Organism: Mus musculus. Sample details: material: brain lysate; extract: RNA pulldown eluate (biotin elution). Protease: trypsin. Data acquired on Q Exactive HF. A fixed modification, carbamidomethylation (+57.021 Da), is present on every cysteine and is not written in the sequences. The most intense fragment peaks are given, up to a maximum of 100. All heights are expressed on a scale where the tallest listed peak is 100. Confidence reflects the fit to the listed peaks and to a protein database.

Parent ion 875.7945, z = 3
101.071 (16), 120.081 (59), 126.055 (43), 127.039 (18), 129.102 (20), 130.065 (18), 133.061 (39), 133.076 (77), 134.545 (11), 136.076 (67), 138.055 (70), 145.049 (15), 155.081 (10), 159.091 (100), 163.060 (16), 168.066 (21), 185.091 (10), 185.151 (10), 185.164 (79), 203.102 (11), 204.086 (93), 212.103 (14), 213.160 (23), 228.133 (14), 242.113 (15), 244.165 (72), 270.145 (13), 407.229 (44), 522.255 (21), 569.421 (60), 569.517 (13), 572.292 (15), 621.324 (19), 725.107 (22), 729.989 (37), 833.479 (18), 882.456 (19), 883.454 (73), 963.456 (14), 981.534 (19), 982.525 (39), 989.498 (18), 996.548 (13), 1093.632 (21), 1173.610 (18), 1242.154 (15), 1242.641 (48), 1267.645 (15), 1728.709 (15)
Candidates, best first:
1) LVEGILHAPDAGWGNLVYVVN(deam)YPK 0.90
Share of listed intensity explained: 36%
Bond coverage: 7 of 23
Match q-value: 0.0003
Explained peaks: 129.102 y1-H2O, 136.076 Imm-Y, 159.091 Imm-W, 185.164 a2, 213.160 b2, 244.165 y2, 407.229 y3, 522.255 y4, 621.324 y5, 883.454 y7, 982.525 y8